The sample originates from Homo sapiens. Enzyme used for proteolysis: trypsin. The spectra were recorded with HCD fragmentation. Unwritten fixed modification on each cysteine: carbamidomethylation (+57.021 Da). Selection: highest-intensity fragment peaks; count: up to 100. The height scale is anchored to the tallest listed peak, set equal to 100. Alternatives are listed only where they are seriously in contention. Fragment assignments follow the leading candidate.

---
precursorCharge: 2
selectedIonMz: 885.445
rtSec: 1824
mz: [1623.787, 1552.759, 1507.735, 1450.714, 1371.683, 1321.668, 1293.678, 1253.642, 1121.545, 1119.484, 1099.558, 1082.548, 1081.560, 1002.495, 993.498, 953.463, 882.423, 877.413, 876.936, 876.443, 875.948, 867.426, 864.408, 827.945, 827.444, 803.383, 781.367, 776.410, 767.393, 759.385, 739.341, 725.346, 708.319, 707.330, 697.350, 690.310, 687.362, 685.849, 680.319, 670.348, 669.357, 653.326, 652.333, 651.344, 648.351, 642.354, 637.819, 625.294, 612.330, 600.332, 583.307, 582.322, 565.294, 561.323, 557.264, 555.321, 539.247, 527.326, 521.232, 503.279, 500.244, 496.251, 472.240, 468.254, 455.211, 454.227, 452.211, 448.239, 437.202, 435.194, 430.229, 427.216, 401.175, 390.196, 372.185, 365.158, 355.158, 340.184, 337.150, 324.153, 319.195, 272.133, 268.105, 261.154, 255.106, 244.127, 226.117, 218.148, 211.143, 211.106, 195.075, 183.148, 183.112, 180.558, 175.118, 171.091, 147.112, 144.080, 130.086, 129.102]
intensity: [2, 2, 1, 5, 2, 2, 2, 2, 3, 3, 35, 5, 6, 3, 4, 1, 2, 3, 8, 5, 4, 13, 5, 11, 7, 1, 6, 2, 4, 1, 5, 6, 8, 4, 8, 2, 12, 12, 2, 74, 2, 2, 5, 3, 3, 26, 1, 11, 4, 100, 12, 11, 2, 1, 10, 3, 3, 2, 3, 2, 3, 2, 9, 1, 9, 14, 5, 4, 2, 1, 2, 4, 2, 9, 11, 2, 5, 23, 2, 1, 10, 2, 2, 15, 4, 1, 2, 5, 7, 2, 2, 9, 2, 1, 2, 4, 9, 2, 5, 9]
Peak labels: 129.10: y1-H2O | 130.09: y1-NH3 | 147.11: y1 | 218.15: y2 | 255.11: b2-NH3 | 272.13: b2 | 319.20: y3 | 324.15: int(PPE) | 337.15: int(PEQ-H2O) | 355.16: int(PEQ) | 401.18: b3 | 430.23: y4-H2O | 448.24: y4 | 452.21: int(PPEQ) | 500.24: b4 | 539.25: b5-H2O | 557.26: b5 | 561.32: y5 | 642.35: a6 | 648.35: y6 | 652.33: b6-H2O | 653.33: b6-NH3 | 670.35: b6 | 759.39: y7-NH3 | 767.39: b7 | 776.41: y7 | 803.38: b15-NH3(2+) | 827.44: y15(2+) | 827.95: y15(2+)+i | 875.95: precursor-H2O(2+) | 876.44: precursor-NH3(2+) | 993.50: b9 | 1002.50: y9 | 1081.56: y10-H2O | 1099.56: y10 | 1121.55: b10 | 1293.68: a12 | 1321.67: b12 | 1450.71: b13
Best candidate: DREVGIPPEQSLETAK via the M+1 peak
Assignment confidence: probable
Mods: none | Calculated monoisotopic mass: 1767.9003 Da | Explained intensity: 41% | Source protein: Actin-related protein 3 (ACTR3, P61158)